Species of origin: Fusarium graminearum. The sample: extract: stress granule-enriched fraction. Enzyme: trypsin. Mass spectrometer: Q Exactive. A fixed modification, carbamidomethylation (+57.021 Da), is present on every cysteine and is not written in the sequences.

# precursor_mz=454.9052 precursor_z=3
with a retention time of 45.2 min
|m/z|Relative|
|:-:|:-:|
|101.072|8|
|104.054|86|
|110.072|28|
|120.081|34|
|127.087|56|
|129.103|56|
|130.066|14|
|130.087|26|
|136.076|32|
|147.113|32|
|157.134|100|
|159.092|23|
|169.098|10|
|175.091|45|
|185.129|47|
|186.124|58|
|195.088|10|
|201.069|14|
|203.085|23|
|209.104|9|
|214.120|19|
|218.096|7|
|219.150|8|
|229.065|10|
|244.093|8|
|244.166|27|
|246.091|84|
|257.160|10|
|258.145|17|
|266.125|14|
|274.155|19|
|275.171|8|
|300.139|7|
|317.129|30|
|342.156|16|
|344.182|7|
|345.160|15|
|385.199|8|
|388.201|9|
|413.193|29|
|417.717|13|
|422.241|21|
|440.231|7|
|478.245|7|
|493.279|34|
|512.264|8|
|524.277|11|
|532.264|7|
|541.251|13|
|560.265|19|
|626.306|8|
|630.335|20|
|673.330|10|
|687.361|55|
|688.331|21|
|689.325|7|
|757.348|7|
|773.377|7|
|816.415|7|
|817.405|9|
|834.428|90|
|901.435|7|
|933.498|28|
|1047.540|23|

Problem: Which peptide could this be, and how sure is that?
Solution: LAMNVFGHAFQK
Posterior probability: 99%

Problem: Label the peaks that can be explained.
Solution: 101.07 imm(Q) | 104.05 imm(M) | 110.07 imm(H) | 120.08 imm(F) | 129.10 y1-H2O | 130.09 y1-NH3 | 147.11 y1 | 157.13 a2 | 175.09 AM-CO internal | 185.13 b2 | 186.12 NV-CO internal | 195.09 GH internal | 203.09 AM internal | 209.10 HA internal | 214.12 NV internal | 218.10 MN-CO internal | 246.09 MN internal | 257.16 y2-H2O | 258.15 y2-NH3 | 266.13 GHA internal | 275.17 y2 | 317.13 AMN internal | 342.16 FGH internal | 344.18 y6++ | 345.16 MNV internal | 413.19 FGHA internal | 417.72 y7++ | 422.24 y3 | 493.28 y4 | 524.28 y9++ | 630.34 y5 | 687.36 y6 | 817.41 y7-NH3 | 834.43 y7 | 933.50 y8 | 1047.54 y9